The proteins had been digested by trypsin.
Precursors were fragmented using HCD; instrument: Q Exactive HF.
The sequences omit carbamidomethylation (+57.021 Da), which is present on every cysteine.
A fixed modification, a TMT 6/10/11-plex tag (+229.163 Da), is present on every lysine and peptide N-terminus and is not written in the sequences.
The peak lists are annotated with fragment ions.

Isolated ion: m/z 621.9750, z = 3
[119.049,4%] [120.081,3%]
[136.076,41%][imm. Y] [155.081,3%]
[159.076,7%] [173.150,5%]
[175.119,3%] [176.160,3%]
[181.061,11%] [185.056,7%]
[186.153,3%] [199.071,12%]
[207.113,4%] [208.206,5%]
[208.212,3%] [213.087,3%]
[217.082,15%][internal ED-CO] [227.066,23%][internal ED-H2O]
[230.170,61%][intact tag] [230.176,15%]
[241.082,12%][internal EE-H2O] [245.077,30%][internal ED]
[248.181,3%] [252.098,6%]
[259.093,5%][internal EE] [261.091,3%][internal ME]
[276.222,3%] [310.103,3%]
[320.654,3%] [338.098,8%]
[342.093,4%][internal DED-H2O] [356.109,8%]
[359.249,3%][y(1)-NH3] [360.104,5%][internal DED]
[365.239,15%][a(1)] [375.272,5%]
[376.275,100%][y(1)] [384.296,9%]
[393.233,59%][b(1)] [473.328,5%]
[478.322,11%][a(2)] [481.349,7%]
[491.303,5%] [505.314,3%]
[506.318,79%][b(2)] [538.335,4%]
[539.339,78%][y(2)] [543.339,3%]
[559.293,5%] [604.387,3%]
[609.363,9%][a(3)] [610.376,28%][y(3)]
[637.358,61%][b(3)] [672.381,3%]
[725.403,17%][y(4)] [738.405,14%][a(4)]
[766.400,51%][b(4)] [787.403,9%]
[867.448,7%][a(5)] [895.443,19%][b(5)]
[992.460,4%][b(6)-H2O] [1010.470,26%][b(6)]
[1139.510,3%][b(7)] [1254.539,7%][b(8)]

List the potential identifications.
1. YLMEEDEDAYK, probability 99%
Probably mixed in: EAELDVNEELDK/3 at m/z 621.33, with y(2) 491.303, b(3) 559.293, y(3) 604.387, b(4) 672.381, b(5) 787.403